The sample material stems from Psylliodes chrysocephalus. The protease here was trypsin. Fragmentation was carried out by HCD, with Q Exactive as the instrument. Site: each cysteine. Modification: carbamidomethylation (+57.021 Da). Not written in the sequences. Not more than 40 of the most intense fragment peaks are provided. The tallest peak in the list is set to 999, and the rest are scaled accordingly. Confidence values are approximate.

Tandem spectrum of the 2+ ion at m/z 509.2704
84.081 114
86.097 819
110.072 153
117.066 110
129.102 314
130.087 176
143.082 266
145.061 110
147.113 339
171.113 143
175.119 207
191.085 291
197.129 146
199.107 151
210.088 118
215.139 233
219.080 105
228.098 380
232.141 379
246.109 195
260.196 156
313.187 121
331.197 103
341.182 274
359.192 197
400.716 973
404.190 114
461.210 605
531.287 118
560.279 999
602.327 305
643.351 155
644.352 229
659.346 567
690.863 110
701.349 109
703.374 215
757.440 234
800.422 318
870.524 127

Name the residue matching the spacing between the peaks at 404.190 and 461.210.
With a residue mass of 57.021, glycine (G) matches the gap of 57.020.

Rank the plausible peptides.
GSTLVVGGDGR (prob. 0.99)

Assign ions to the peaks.
immonium L/I (86.097), a2 (117.066), b2 (145.061), y1 (175.119), int. TL-H2O (197.129), int. TL (215.139), b3-H2O (228.098), y2 (232.141), b3 (246.109), int. VVGG (313.187), a4 (331.197), b4-H2O (341.182), b4 (359.192), y4 (404.190), y5 (461.210), y6 (560.279), y7 (659.346)
Probable co-eluting peptide: SMPTAAAVDR, 2+, precursor 509.75. Ions: b2 (219.080), y5 (531.287), y6 (602.327), y7 (703.374), y8 (800.422)